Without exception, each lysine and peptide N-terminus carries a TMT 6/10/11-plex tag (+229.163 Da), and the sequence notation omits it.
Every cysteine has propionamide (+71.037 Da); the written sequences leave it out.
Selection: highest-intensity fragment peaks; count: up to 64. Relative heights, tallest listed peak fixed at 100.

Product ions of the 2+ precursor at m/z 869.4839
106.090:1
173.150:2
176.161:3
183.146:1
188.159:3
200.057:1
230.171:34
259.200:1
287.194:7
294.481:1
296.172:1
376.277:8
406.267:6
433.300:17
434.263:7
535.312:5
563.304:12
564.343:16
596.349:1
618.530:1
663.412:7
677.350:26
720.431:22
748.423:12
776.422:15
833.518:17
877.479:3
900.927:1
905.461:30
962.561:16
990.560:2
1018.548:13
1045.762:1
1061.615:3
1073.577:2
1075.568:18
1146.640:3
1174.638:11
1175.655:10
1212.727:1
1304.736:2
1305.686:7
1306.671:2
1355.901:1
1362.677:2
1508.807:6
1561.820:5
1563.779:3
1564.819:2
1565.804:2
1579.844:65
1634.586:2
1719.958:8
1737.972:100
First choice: GFENVELGVMGK (confidence 99%)
Error: -0.3 ppm; Matched intensity: 75%; Backbone bonds with an ion: 11 of 11; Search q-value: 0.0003
Fragment ions: 230.171 = cleaved tag; 259.200 = a1; 287.194 = b1; 376.277 = y1; 406.267 = a2; 433.300 = y2; 434.263 = b2; 535.312 = a3; 563.304 = b3; 564.343 = y3; 663.412 = y4; 677.350 = b4; 720.431 = y5; 748.423 = a5; 776.422 = b5; 833.518 = y6; 905.461 = b6; 962.561 = y7; 1018.548 = b7; 1075.568 = b8; 1146.640 = a9; 1174.638 = b9; 1305.686 = b10; 1737.972 = precursor

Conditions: Organism of origin: Mus musculus. Peptides were generated by digestion with trypsin. MS used: LTQ Orbitrap Velos. Fragment peaks have been charge-reduced to 1+ wherever their charge could be determined.